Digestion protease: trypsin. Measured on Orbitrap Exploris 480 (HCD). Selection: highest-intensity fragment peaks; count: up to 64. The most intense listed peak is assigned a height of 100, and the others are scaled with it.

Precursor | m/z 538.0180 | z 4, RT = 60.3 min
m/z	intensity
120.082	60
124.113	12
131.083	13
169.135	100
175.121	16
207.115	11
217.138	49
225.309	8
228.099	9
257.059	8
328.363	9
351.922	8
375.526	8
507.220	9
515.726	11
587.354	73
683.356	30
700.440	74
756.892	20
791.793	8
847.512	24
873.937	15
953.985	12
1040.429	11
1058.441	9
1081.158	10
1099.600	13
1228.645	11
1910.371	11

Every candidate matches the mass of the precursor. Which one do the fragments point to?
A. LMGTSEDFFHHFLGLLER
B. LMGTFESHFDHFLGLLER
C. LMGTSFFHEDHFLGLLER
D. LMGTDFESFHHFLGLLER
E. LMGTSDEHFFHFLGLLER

Answer: C, LMGTSFFHEDHFLGLLER. In terms of matched b and y ions, the counts are 5 for A, 6 for B, 9 for C, 5 for D and 5 for E.

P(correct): 99%
Marked peaks:
120.082: imm F
175.121: y(1)+
217.138: a(2)+
587.354: y(5)+
683.356: y(11)++
700.440: y(6)+
756.892: y(12)++
847.512: y(7)+
873.937: y(14)++
1099.600: y(9)+
1228.645: y(10)+